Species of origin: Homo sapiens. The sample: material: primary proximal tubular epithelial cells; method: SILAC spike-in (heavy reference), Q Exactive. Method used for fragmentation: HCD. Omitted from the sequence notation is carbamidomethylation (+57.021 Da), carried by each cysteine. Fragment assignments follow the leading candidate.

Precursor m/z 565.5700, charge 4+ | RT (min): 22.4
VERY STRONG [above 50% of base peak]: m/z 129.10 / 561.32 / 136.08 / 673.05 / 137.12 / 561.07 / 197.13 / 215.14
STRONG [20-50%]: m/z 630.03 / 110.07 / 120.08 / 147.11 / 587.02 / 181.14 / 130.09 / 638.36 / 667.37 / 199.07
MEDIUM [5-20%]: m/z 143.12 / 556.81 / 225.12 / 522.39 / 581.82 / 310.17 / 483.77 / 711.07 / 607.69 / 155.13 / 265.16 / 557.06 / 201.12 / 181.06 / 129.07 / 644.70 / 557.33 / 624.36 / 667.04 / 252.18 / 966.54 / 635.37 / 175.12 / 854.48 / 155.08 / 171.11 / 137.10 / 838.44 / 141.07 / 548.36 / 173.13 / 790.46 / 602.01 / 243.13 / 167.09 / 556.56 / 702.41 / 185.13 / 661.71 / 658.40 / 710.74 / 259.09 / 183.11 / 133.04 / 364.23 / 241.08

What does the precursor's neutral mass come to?
Evaluating 4 × (m/z − 1.00728) gives 2258.251 Da.

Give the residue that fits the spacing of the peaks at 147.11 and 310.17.
The difference is 163.06, which corresponds to tyrosine (Y), residue mass 163.06.

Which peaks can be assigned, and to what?
147.11 → y1+
310.17 → y2+
581.82 → y9++
638.36 → y10++
702.41 → y11++
587.02 → y14+++
630.03 → y15+++
673.05 → y16+++
710.74 → y17+++
243.13 → b2+
129.10 → y1-H2O+
130.09 → y1-NH3+
225.12 → b2-H2O+
838.44 → b7-H2O+
483.77 → b8-H2O++
215.14 → a2+
561.07 → precursor-H2O++++
561.32 → precursor-NH3++++
185.13 → internal LA
241.08 → internal EE-H2O
259.09 → internal EE
136.08 → imm. Y
711.07 → y17+++ 13C

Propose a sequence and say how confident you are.
ELEEARKKLAQIRQQQYK (near certain)

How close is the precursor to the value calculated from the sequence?
Calc. m/z 565.5697, error +0.6 ppm.

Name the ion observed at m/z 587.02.
m/z 587.02 is assigned as y14+++, that is, the last 14 residues (ARKKLAQIRQQQYK), charge 3+.

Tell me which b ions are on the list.
b2.